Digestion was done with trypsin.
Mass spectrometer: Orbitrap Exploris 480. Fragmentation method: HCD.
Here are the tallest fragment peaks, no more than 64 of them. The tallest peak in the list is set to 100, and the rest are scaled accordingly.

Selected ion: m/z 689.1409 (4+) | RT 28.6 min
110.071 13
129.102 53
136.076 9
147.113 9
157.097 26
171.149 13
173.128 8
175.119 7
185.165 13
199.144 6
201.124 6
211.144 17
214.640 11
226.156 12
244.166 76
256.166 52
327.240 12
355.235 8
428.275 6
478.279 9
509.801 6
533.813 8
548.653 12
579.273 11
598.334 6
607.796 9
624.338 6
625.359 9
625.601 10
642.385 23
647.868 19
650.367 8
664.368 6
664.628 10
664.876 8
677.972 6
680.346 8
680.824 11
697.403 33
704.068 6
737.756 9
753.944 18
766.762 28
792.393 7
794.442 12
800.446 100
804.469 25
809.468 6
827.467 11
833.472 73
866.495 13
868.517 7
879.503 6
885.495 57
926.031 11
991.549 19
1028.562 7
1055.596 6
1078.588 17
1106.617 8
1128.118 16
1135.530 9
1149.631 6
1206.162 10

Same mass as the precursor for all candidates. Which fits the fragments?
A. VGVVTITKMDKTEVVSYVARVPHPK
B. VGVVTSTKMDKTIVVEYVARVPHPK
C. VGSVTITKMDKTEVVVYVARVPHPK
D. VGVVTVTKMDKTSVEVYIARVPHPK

Best fit: B
The matched b and y ions number 14 for A, 24 for B, 9 for C and 13 for D.

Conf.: 0.99
Fragment matches:
110.07	imm. H
129.10	a_2
136.08	imm. Y
147.11	y_1
157.10	b_2
171.15	internal-VV-CO
173.13	internal-VT-CO
199.14	internal-VV
201.12	internal-VT
226.16	y_2-H2O
244.17	y_2
256.17	b_3
327.24	a_4
355.24	b_4
478.28	y_4
533.81	y_9++
598.33	y_10++
624.34	b_12++
647.87	y_11++
697.40	y_12++
704.07	y_18+++
737.76	y_19+++
753.94	y_13++
766.76	y_20+++
800.45	y_21+++
833.47	y_22+++
866.50	y_23+++
868.52	y_15++
885.50	y_24+++
926.03	y_16++
991.55	y_17++
1055.60	y_18++
1149.63	y_20++